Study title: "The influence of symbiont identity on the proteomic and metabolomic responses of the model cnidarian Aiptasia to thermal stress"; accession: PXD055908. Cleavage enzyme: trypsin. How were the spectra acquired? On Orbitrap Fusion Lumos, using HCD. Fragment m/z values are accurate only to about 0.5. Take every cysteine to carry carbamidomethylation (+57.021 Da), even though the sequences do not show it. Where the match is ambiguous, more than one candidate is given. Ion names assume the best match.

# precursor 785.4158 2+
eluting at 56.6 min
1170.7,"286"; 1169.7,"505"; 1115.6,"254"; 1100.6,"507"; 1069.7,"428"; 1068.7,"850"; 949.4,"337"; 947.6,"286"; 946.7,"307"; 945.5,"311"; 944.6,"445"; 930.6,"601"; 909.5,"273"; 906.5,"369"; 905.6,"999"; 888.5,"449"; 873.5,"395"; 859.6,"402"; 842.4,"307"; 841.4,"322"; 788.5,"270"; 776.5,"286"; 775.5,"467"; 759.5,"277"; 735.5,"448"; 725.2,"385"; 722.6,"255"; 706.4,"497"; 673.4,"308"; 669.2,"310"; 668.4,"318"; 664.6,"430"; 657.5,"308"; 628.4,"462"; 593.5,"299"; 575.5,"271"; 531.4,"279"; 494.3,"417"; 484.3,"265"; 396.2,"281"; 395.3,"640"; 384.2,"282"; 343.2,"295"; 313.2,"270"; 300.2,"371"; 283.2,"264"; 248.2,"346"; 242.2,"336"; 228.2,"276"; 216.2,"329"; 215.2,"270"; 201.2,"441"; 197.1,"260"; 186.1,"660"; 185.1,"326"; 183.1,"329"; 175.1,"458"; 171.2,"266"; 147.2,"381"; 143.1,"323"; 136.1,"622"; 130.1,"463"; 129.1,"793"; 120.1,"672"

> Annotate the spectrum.
147.2 [y1 +K], 248.2 [y2 +T], 395.3 [y3 +F], 494.3 [y4 +V], 593.5 [y5 +V], 735.5 [y7 +AA], 905.6 [y9 +GL], 1068.7 [y10 +Y], 1169.7 [y11 +T], 186.1 [b2 +AN], 300.2 [b3 +N], 129.1 [y1-H2O], 575.5 [y5-H2O], 283.2 [b3-NH3], 384.2 [b4-NH3], 484.3 [b5-H2O], 120.1 [imm(F)], 136.1 [imm(Y)], 1069.7 [y10+i], 1170.7 [y11+i]

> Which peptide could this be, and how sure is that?
ANNTTYGLAAVVFTK [0.99]